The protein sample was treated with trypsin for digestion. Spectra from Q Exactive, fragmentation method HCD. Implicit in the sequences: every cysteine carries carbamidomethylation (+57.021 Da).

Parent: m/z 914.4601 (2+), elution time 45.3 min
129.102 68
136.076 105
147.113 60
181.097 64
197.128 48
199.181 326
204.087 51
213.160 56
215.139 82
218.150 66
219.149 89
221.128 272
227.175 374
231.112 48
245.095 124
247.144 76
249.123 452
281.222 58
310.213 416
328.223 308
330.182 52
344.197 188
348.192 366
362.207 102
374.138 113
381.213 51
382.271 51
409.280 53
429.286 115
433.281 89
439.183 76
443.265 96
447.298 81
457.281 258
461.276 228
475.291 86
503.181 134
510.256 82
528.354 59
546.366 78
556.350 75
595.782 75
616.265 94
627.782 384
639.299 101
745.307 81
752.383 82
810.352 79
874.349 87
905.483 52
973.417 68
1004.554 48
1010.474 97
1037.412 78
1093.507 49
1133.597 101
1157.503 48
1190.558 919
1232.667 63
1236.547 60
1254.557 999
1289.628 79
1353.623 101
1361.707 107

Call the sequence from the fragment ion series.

A neutral mass of 1826.906 Da follows from the precursor at m/z 914.4601 with charge 2+.

y series, C-terminal end first, starting from the mass of water plus a proton (19.018):
y1 147.113: +128.095 = K
y2 218.150: +71.037 = A
y3 381.213: +163.063 = Y
y4 510.256: +129.043 = E
y5 639.299: +129.043 = E
y6 752.383: +113.084 = L/I
y8 1010.474: +258.091 = perhaps E + E
y9 1157.503: +147.029 = M(+15.99)
y10 1254.557: +97.054 = P
y11 1353.623: +99.066 = V
The whole peptide (MH+) lies 474.29 above the last y ion, matching an unread stretch

From a start of one proton (1.007), the b ions read from the N-terminal end:
b2 227.175: +226.168 = perhaps L/I + L/I
b3 328.223: +101.048 = T
b4 475.291: +147.068 = F

What the steps support is [226.168]TFVPM(+15.99)[258.091]LEEYAK; they leave the rest open. L = Leu or Ile.

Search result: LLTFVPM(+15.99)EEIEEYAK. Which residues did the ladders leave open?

- LL: calculated 226.168, observed 226.168
- EE: calculated 258.085, observed 258.091
The whole peptide comes to 1826.901 Da, against 1826.906 measured.

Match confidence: 99%
Assigned peaks: 129.102 (y1-H2O), 136.076 (imm Y), 147.113 (y1), 197.128 (internal VP), 199.181 (a2), 215.139 (internal LT), 218.150 (y2), 219.149 (internal FV-CO), 221.128 (internal TF-CO), 227.175 (b2), 231.112 (internal TF-H2O), 245.095 (internal PM(+15.99)), 247.144 (internal FV), 249.123 (internal TF), 310.213 (b3-H2O), 328.223 (b3), 330.182 (internal TFV-H2O), 344.197 (internal FVP), 348.192 (internal TFV), 362.207 (internal LTF), 374.138 (internal PM(+15.99)E), 381.213 (y3), 447.298 (a4), 457.281 (b4-H2O), 461.276 (internal LTFV), 475.291 (b4), 503.181 (internal PM(+15.99)EE), 510.256 (y4), 556.350 (b5-H2O), 595.782 (y10-CH4SO^2), 616.265 (internal PM(+15.99)EEI), 627.782 (y10^2), 639.299 (y5), 745.307 (internal PM(+15.99)EEIE), 752.383 (y6), 1010.474 (y8), 1093.507 (y9-CH4SO), 1157.503 (y9), 1190.558 (y10-CH4SO), 1236.547 (y10-H2O), 1254.557 (y10), 1289.628 (y11-CH4SO), 1353.623 (y11)